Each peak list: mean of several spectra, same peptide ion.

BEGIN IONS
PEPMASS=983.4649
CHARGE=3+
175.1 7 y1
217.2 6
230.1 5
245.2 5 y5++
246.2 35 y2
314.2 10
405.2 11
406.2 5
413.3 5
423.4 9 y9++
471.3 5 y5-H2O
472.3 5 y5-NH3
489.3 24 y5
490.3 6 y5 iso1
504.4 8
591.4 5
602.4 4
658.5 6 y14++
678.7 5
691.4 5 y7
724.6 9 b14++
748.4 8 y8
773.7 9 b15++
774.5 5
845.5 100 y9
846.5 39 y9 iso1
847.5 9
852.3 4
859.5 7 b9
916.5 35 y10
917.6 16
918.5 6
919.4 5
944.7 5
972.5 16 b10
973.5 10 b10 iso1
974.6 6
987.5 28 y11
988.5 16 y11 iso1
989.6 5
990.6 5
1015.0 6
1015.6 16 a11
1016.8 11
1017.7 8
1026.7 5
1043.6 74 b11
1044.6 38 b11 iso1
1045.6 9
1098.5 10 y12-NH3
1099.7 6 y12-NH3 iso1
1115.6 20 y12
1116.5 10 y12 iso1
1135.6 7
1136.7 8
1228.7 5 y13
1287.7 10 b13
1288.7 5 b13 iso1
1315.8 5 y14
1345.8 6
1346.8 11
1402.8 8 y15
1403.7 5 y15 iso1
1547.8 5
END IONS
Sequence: ATSGAGREELAPFC(cam)VSSLQAAPGSDGADAR - 0.99
Bond coverage: 17 of 29 | Residues the ladder does not order: A1-E9, P12-F13, S24-D25, G26-D28

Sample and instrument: Sample from Zea mays. Fragment ions were generated by HCD. Fragments were measured at unit resolution, so match them within 0.5 m/z.